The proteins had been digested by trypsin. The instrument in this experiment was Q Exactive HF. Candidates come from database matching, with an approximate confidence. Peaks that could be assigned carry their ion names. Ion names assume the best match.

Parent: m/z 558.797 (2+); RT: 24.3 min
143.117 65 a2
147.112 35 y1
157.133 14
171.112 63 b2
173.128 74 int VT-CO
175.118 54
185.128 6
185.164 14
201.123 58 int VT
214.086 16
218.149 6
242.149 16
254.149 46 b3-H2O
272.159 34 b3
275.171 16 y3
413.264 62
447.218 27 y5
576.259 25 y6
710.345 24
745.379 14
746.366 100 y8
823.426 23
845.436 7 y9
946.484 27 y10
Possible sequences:
1. AVTVGIQ[+0.9840]GDAGK: 98%
Modifications: deamidation on Q7
Monoisotopic mass: 1115.5823 Da
Bond coverage: 7 of 11
Measured neutral mass: 1115.579 Da